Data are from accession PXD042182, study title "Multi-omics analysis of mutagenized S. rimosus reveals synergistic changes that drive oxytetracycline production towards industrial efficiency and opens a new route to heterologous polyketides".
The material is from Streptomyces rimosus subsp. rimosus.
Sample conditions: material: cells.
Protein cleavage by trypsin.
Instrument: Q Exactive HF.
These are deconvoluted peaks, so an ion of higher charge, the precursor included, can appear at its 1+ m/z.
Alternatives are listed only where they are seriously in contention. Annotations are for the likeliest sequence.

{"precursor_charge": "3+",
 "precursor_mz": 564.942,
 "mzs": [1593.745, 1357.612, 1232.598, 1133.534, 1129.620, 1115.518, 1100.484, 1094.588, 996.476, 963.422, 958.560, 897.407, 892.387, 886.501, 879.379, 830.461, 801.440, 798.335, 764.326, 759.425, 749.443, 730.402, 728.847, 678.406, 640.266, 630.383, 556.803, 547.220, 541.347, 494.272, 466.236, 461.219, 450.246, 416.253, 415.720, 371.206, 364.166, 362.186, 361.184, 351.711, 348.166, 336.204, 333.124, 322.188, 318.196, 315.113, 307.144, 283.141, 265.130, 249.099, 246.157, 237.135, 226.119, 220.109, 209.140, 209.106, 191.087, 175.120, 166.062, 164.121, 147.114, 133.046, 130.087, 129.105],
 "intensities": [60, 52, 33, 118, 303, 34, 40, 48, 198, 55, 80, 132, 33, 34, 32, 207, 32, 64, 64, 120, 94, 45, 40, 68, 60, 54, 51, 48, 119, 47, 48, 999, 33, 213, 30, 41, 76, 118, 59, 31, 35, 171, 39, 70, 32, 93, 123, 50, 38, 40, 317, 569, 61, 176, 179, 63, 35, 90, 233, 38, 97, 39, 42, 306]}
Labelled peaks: y1 = 147.114 | y2 = 307.144 | y3 = 364.166 | y4 = 461.219 | y7 = 764.326 | y8 = 892.387 | y9 = 963.422 | y10 = 1100.484 | y13 = 1357.612 | y14++ = 728.847 | y15 = 1593.745 | b2 = 237.135 | b3 = 336.204 | b7 = 730.402 | b8 = 801.440 | b12 = 1232.598 | y1-NH3 = 130.087 | b3-H2O = 318.196 | a2 = 209.140 | PGC(+57.02) internal = 315.113
Putative IDs:
1. VHVVGTHAQSTDPGC(+57.02)K (99%)
PTMs: carbamidomethylation on C15
Elemental formula: C70H113N23O24S
Theoretical neutral mass: 1691.8050 Da
Share of listed intensity explained: 41%
Bonds covered: 11 of 15
Protein: Sphingomyelinase C (sph, A0ABY3YVI6)
Protein positions: 180-195
Observed mass: 1691.804 Da
Residues the ladder does not order: V4-T6, S10-D12